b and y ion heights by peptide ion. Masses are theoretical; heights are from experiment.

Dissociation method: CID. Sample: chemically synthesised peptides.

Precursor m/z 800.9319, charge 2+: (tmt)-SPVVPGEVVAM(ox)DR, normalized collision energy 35
290.146  2 [y2]
317.202  46 [b1]
414.255  1 [b2]
495.240  3 [y9++]
508.218  2 [y4]
513.323  32 [b3]
594.308  2 [y11++]
607.287  2 [y5]
612.392  100 [b4]
642.834  12 [y12++]
706.355  9 [y6]
709.445  1 [b5]
766.466  1 [b6]
892.419  3 [y8]
895.509  16 [b7]
989.472  89 [y9]
994.577  5 [b8]
1088.541  11 [y10]
1093.646  9 [b9]
1164.683  5 [b10]
1187.609  2 [y11]
1284.662  55 [y12]
1311.718  1 [b11]
1426.745  13 [b12]

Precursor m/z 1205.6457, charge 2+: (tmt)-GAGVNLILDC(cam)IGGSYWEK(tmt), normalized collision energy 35
358.229  2 [b2]
376.276  11 [y1]
415.250  8 [b3]
505.318  9 [y2]
514.319  12 [b4]
628.362  39 [b5]
691.398  16 [y3]
741.446  52 [b6]
854.461  70 [y4]
941.493  9 [y5]
967.614  28 [b8]
998.514  15 [y6]
1055.536  60 [y7]
1082.641  100 [b9]
1168.620  15 [y8]
1242.671  15 [b10]
1328.651  91 [y9]
1355.755  17 [b11]
1412.777  10 [b12]
1443.678  37 [y10]
1469.798  6 [b13]
1556.830  60 [b14]
1669.846  20 [y12]
1719.894  6 [b15]
1782.930  7 [y13]
1896.973  9 [y14]
1905.973  4 [b16]

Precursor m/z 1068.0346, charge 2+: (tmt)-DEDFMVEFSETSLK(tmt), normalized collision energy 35
345.197  13 [b1]
376.276  28 [y1]
474.240  16 [b2]
489.360  13 [y2]
576.392  18 [y3]
585.316  1 [y8++]
589.267  100 [b3]
634.850  3 [y9++]
677.440  30 [y4]
736.335  40 [b4]
773.905  1 [y11++]
806.482  15 [y5]
831.418  1 [y12++]
867.376  78 [b5]
893.514  42 [y6]
895.940  3 [y13++]
966.444  61 [b6]
1040.583  71 [y7]
1095.487  56 [b7]
1169.625  69 [y8]
1242.555  31 [b8]
1268.694  39 [y9]
1329.587  10 [b9]
1399.734  24 [y10]
1458.630  15 [b10]
1546.802  64 [y11]
1559.677  7 [b11]
1646.709  22 [b12]
1661.829  11 [y12]
1759.793  8 [b13]
1790.872  7 [y13]

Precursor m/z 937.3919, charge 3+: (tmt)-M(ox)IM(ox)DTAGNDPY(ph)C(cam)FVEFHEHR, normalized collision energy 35
312.178  3 [y2]
441.220  2 [y3]
578.279  5 [y4]
630.783  4 [y9++]
725.348  9 [y5]
752.352  24 [b4]
800.824  100 [y11++]
853.400  3 [b5]
854.390  11 [y6]
858.337  5 [y12++]
915.359  4 [y13++]
924.437  3 [b6]
953.459  3 [y7]
981.458  3 [b7]
1029.912  11 [y16++]
1095.501  5 [b8]
1100.527  2 [y8]
1160.943  1 [y18++]
1185.478  3 [b17++]
1210.528  33 [b9]
1217.485  3 [y19++]
1249.999  3 [b18++]
1260.558  3 [y9]
1318.528  2 [b19++]
1600.640  2 [y11]

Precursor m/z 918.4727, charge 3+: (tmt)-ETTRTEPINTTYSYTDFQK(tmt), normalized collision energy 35
359.213  5 [b1]
376.276  21 [y1]
460.260  8 [b2]
474.253  16 [b6++]
504.334  13 [y2]
515.774  2 [y6++]
522.780  5 [b7++]
561.308  2 [b3]
579.322  2 [b8++]
636.343  16 [b9++]
640.822  5 [y8++]
651.403  61 [y3]
686.867  8 [b10++]
691.346  3 [y9++]
717.409  5 [b4]
737.391  27 [b11++]
741.869  5 [y10++]
766.430  29 [y4]
798.891  3 [y11++]
818.457  8 [b5]
818.923  21 [b12++]
855.433  8 [y12++]
862.439  39 [b13++]
867.477  35 [y5]
903.959  37 [y13++]
943.970  11 [b14++]
947.500  13 [b6]
994.494  23 [b15++]
1019.004  3 [y15++]
1030.541  29 [y6]
1044.552  5 [b7]
1052.008  100 [b16++]
1097.055  5 [y16++]
1117.573  44 [y7]
1125.542  15 [b17++]
1147.579  3 [y17++]
1157.636  11 [b8]
1189.571  23 [b18++]
1198.103  8 [y18++]
1271.679  8 [b9]
1280.636  21 [y8]
1381.684  13 [y9]
1473.775  6 [b11]
1482.731  3 [y10]
1596.774  2 [y11]
1636.838  2 [b12]
1806.911  5 [y13]

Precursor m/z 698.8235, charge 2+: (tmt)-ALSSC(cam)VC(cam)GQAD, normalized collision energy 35
301.207  5 [b1]
390.162  14 [y4]
414.291  23 [b2]
501.323  27 [b3]
550.193  41 [y5]
588.355  36 [b4]
649.261  27 [y6]
748.386  41 [b5]
809.292  9 [y7]
847.455  100 [b6]
896.324  14 [y8]
983.356  14 [y9]
1007.485  45 [b7]
1064.507  14 [b8]
1192.565  9 [b9]

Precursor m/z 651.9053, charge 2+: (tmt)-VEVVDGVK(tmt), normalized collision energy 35
329.239  10 [b1]
376.276  18 [y1]
458.281  25 [b2]
475.344  3 [y2]
532.366  100 [y3]
557.350  21 [b3]
656.418  4 [b4]
746.461  16 [y5]
771.445  84 [b5]
828.466  6 [b6]
845.529  14 [y6]
927.535  9 [b7]
974.572  16 [y7]

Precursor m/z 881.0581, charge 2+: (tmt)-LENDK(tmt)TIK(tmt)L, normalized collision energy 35
343.254  5 [b1]
472.297  11 [b2]
489.360  22 [y2]
530.878  56 [y5++]
580.340  5 [b6++]
586.340  6 [b3]
588.392  5 [y6++]
602.444  10 [y3]
636.882  8 [b7++]
645.413  21 [y7++]
701.367  73 [b4]
703.492  12 [y4]
709.935  11 [y8++]
815.511  100 [b8++]
1058.625  7 [b5]
1060.749  68 [y5]
1159.672  8 [b6]
1175.776  5 [y6]
1272.756  18 [b7]
1289.819  19 [y7]
1418.862  11 [y8]

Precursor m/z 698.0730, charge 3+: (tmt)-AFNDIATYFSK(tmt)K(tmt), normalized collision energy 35
301.207  14 [b1]
367.270  5 [y2++]
376.276  25 [y1]
410.786  20 [y3++]
448.276  12 [b2]
484.321  34 [y4++]
562.319  7 [b3]
565.852  33 [y5++]
616.376  33 [y6++]
651.895  30 [y7++]
677.346  94 [b4]
708.437  100 [y8++]
733.534  9 [y2]
765.950  11 [y9++]
790.430  16 [b5]
820.566  28 [y3]
822.972  8 [y10++]
858.972  22 [b11++]
861.467  16 [b6]
896.506  43 [y11++]
962.514  16 [b7]
1125.578  3 [b8]
1130.697  8 [y5]
1231.745  4 [y6]
1272.646  2 [b9]
1302.782  5 [y7]
1359.678  1 [b10]

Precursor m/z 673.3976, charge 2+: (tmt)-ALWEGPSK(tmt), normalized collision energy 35
301.207  28 [b1]
376.276  11 [y1]
414.291  39 [b2]
463.308  4 [y2]
523.298  1 [y7++]
560.361  24 [y3]
600.371  33 [b3]
617.382  100 [y4]
729.413  75 [b4]
746.425  37 [y5]
786.435  19 [b5]
883.488  1 [b6]
932.504  46 [y6]
970.520  5 [b7]
1045.588  23 [y7]

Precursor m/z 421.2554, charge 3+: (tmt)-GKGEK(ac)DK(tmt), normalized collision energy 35
287.192  5 [b1]
301.179  5 [b4++]
331.208  79 [y3++]
376.276  42 [y1]
386.232  58 [b5++]
395.729  6 [y4++]
415.287  22 [b2]
443.745  15 [b6++]
472.308  14 [b3]
491.303  100 [y2]
601.351  27 [b4]
661.408  15 [y3]